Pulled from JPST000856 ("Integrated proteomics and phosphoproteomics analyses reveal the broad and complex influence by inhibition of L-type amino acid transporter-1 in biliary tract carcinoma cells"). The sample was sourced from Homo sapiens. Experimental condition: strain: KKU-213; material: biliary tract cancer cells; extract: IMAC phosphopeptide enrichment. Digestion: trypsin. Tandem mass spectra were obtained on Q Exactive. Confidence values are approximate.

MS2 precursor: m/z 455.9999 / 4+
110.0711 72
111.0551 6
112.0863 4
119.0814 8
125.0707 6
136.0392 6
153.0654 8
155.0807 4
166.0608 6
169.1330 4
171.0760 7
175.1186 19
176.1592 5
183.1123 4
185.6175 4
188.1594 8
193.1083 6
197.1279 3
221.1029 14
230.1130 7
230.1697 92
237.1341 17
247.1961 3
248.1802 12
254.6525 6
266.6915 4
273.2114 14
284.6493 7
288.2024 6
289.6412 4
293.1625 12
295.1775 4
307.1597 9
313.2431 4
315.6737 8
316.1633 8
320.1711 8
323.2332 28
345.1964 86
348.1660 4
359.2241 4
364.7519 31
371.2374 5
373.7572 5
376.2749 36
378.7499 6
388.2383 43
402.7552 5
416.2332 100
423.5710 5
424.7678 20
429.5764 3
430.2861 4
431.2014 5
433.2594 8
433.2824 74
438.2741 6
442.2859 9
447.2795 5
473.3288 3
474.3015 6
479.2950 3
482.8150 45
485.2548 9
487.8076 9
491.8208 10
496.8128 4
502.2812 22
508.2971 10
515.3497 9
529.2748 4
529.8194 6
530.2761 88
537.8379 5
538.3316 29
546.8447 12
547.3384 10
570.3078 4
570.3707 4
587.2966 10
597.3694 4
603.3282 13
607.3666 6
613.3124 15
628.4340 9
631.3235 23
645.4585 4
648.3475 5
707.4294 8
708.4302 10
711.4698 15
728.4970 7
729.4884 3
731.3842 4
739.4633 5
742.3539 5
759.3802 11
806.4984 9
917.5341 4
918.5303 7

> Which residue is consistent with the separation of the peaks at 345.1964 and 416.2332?
The gap amounts to 71.0368; the matching residue is alanine (A) at residue mass 71.0371.

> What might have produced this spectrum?
(tmt)-DANTQVHT(ph)LRK(tmt) (confidence 99%)

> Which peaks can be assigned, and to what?
110.0711  immonium H
112.0863  immonium R-17
230.1130  internal-TQ
230.1697  tag ion
237.1341  internal-VH
266.6915  y2^2
323.2332  y3^2
345.1964  b1
364.7519  y4-98^2
376.2749  y1
388.2383  a2
416.2332  b2
433.2824  y5-98^2
482.8150  y6-98^2
502.2812  a3
515.3497  y2-17
530.2761  b3
546.8447  y7-98^2
597.3694  y8-98^2
603.3282  a4
613.3124  b4-18
628.4340  y3-17
631.3235  b4
645.4585  y3
728.4970  y4-98
731.3842  a5
742.3539  b5-17
759.3802  b5

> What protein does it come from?
Formin-like protein 2 (FMNL2, Q96PY5), residues 443 to 453.

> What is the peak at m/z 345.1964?
The ion at m/z 345.1964 is b1, corresponding to the first residue (D), charge 1+.

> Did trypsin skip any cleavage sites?
1, after R10.